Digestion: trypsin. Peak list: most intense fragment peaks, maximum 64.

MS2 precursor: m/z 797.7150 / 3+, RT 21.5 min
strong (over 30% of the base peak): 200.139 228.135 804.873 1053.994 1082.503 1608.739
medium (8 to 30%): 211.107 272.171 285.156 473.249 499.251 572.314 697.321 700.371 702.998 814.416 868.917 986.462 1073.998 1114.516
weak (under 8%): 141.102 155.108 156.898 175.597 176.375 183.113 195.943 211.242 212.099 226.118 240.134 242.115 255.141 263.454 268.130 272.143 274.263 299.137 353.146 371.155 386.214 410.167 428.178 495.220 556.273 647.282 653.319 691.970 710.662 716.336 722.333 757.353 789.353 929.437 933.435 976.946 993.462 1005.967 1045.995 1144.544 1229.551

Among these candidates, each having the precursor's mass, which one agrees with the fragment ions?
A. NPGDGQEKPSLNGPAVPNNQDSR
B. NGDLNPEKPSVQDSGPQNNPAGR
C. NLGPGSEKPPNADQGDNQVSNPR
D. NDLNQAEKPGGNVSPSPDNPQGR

Result: C, NLGPGSEKPPNADQGDNQVSNPR.

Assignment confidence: 0.99
Fragment assignments:
200.139  a2
211.107  b2-NH3
228.135  b2
242.115  PGS internal
255.141  y2-NH3
268.130  b3-NH3
272.171  y2
285.156  b3
299.137  SNP internal
371.155  PGSE internal
386.214  y3
473.249  y4
495.220  PPNAD internal
499.251  PGSEK internal
572.314  y5
700.371  y6
702.998  y20³⁺
789.353  b16²⁺
804.873  y15²⁺
814.416  y7
868.917  y16²⁺
929.437  y8
933.435  y17²⁺
976.946  y18²⁺
986.462  y9
1053.994  y20²⁺
1073.998  y21-NH3²⁺
1082.503  y21²⁺
1114.516  y10
1229.551  y11
1608.739  y15